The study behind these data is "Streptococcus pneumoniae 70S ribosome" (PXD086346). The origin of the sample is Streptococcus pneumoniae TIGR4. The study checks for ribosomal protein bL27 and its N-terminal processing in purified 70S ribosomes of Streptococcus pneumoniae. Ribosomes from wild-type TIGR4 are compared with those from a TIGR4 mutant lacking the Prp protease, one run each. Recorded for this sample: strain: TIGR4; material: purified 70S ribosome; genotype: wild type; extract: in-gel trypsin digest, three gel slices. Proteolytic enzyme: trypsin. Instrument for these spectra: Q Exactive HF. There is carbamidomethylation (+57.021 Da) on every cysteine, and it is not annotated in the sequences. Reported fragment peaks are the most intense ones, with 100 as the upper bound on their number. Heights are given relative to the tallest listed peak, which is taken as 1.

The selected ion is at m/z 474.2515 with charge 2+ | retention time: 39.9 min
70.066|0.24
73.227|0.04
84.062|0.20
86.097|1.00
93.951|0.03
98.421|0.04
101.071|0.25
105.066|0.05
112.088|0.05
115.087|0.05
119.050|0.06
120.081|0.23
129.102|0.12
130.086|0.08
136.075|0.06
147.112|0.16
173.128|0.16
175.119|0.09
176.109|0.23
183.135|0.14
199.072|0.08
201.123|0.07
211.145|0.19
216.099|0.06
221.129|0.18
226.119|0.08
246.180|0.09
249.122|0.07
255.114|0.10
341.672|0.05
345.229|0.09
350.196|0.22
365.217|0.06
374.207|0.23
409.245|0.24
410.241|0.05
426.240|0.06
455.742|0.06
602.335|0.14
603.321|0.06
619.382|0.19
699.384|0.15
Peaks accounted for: 175.119 y1, 345.229 y3, 602.335 y5, 699.384 y6, 350.196 y6^2, 249.122 b2, 221.129 a2, 226.119 PQ internal, 70.066 immonium P, 86.097 immonium L/I, 101.071 immonium Q, 112.088 immonium R-NH3, 120.081 immonium F
Proposed sequence: FTPQELGR
Chance of being right: 90%
Precursor error: +1.3 ppm; Matched intensity: 48%; Cleavages seen: 4 of 7; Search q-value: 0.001; Precursor neutral mass: 946.488 Da